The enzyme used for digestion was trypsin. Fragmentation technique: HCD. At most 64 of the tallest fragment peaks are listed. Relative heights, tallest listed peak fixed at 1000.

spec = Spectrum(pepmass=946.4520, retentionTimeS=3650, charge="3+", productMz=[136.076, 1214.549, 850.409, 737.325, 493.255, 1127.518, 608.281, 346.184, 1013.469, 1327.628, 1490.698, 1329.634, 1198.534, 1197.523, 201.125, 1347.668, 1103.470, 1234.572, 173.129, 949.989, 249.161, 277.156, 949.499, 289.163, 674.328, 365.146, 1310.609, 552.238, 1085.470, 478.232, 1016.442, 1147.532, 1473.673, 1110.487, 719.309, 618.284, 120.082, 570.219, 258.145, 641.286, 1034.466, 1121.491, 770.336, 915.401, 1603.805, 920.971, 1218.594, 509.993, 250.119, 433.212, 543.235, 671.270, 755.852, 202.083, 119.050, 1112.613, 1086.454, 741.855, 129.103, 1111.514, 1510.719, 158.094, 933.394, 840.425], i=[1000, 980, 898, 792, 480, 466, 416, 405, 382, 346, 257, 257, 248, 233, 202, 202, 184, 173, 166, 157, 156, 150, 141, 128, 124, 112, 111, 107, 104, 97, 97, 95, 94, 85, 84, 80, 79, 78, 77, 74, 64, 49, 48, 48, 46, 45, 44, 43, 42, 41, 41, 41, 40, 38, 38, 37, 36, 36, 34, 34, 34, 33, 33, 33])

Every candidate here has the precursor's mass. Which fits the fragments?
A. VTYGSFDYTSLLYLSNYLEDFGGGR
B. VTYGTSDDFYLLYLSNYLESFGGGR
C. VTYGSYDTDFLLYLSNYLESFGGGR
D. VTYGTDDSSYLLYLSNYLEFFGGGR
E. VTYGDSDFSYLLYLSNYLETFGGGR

Answer A: VTYGSFDYTSLLYLSNYLEDFGGGR.

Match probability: 0.99
Interpreted peaks:
mz,ion
136.076,imm. Y
1214.549,y11
850.409,y8
737.325,y7
493.255,y5
1127.518,y10
608.281,y6
346.184,y4
1013.469,y9
1327.628,y12
1490.698,y13
1329.634,b12-H2O
1198.534,y11-NH3 isotope
1197.523,y11-NH3
201.125,b2
1347.668,b12
1103.470,b10-H2O
1234.572,b11
173.129,a2
249.161,int(LY-CO)
277.156,int(LY)
289.163,y3
365.146,int(SNY)
1310.609,y12-NH3
478.232,int(YLSN)
1016.442,b9-H2O
1473.673,y13-NH3
1110.487,y10-NH3
719.309,y7-H2O
120.082,imm. F
1121.491,b10
770.336,b7
915.401,b8-H2O
202.083,int(SN)
1510.719,b13
158.094,y1-NH3
933.394,b8